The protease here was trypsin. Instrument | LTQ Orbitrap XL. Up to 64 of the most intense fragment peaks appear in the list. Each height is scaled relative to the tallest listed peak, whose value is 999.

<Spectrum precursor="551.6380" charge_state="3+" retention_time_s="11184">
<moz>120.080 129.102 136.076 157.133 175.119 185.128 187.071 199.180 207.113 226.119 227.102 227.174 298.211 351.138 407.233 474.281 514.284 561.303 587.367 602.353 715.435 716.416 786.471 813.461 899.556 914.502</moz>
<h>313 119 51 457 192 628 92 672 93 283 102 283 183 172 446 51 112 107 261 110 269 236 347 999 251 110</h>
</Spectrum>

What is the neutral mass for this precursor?
(m/z − 1.00728) × 3 = 1651.892 Da.

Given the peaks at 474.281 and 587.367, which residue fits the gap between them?
The residue mass of leucine or isoleucine (L/I) is 113.084, which matches the gap of 113.086.

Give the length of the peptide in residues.
A total of 14 residues.

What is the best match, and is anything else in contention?
LLADTPQTPELWLR
Probability: 99%
Next best: none

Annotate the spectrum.
157.133 = int. LA-CO; 175.119 = y1; 185.128 = int. LA; 187.071 = int. AD; 199.180 = a2; 226.119 = int. PQ; 227.102 = int. PE; 227.174 = b2; 298.211 = b3; 407.233 = y6^2; 474.281 = y3; 514.284 = b5; 561.303 = y9-H2O^2; 587.367 = y4; 716.416 = y5; 813.461 = y6; 914.502 = y7

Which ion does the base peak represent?
The peak at m/z 813.461 is y6: the last 6 residues (PELWLR), charge 1+.

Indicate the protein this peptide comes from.
Inactive transglutaminase fused to 7 transmembrane helices (PP_2331, Q88KF9), residues 215 to 228.

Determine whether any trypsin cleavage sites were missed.
None were missed.